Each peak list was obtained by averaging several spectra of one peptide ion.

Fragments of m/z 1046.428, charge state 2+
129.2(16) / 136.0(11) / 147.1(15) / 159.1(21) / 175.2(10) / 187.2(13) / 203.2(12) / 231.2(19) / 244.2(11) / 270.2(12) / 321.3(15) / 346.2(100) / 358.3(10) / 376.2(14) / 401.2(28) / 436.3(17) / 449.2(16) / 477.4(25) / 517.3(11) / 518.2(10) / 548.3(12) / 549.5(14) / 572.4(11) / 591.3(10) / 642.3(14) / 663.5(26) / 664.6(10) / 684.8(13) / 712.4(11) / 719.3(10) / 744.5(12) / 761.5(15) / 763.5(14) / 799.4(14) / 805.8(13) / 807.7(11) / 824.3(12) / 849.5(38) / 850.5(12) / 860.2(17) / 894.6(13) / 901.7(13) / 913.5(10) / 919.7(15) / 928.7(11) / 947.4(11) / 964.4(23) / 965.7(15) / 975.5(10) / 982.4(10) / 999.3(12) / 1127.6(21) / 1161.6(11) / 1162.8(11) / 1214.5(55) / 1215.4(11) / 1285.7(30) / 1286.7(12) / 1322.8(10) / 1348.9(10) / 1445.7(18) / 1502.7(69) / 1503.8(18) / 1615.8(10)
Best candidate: TEDMIGC(+57.02)ASYDGENIDSSK - confident, 99%
Modifications: carbamidomethylation on C7
Calculated mass: 2090.8409 Da
Bonds covered: 15 of 18
Peak annotations: y1-H2O (129.2), Imm-Y (136.0), y1 (147.1), a2 (203.2), b2 (231.2), y3 (321.3), b3 (346.2), y4 (436.3), a4 (449.2), b4 (477.4), y5 (549.5), b5-H2O (572.4), y6 (663.5), y6 13C (664.6), y8 (849.5), b8-H2O (860.2), b9-H2O or y9-NH3 (947.4), y9 (964.4), y10 (1127.6), y11 (1214.5), y11 13C (1215.4), y12 (1285.7), y12 13C (1286.7), y13 (1445.7), y14 (1502.7), y14 13C (1503.8), y15 (1615.8)

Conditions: Sampled organism(s): Zea mays. Fragmentation was done with HCD. The fragment scans are low resolution (about ±0.5 m/z).